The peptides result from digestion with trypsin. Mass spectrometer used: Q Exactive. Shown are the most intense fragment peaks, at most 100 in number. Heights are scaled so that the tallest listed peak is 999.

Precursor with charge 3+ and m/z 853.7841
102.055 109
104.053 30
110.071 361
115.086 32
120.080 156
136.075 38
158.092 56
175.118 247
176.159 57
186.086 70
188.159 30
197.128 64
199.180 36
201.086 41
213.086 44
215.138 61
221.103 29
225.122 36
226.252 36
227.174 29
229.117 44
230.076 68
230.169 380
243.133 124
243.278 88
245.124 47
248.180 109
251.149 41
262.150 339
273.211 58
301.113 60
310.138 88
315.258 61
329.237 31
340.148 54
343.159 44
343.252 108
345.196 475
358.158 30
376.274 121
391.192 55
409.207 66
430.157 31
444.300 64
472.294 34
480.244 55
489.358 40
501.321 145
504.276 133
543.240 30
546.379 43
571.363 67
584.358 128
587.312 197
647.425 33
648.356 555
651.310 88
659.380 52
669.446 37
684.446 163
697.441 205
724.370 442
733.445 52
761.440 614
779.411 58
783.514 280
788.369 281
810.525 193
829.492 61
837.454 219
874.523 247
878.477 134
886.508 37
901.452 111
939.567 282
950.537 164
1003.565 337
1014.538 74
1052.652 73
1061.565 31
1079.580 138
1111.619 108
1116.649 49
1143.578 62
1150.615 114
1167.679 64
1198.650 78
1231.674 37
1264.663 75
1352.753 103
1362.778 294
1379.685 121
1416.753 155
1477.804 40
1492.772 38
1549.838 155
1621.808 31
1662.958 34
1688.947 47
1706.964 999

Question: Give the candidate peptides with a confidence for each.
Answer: [+229.1629]-ITGM[+15.9949]LLEIDNAELLHM[+15.9949]LESR
Conf.: confident, 99%
Lower-ranked matches: none close

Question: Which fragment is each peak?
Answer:
ion	m/z
b(5)	761.44
b(4)	648.36
y(6)-CH4SO	724.37
whole tag	230.17
immonium H	110.07
y(2)	262.15
b(7)	1003.57
b(7)-CH4SO	939.57
y(6)	788.37
y(1)	175.12
b(6)	874.52
y(7)-CH4SO	837.45
b(5)-CH4SO	697.44
y(5)-CH4SO	587.31
b(6)-CH4SO	810.53
y(8)-CH4SO	950.54
b(11)	1416.75
b(3)	501.32
y(9)-CH4SO	1079.58
y(4)	504.28
b(4)-CH4SO	584.36
y(12)-CH4SO	1379.69
y(10)-CH4SO	1150.62
y(7)	901.45
immonium E	102.06
b(1)	343.25
b(11)-CH4SO	1352.75
y(5)	651.31
y(11)-CH4SO	1264.66
y(8)	1014.54
b(8)-CH4SO	1052.65
b(9)-CH4SO	1167.68
b(2)	444.30
y(9)	1143.58
a(1)	315.26
int(DNA)	301.11
y(1)-NH3	158.09
y(3)	391.19
int(EID-H2O)	340.15
a(5)	733.45
b(8)	1116.65
y(2)-NH3	245.12
int(IDN)	343.16
y(13)-CH4SO	1492.77
b(9)	1231.67
y(14)-CH4SO	1621.81
int(DNAE)	430.16
int(EID)	358.16
immonium M	104.05

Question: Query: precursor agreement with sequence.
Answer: Theoretical m/z = 853.7835, thus error = +0.7 ppm.

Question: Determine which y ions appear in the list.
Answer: y1, y2, y3, y4, y5, y6, y7, y8 and y9.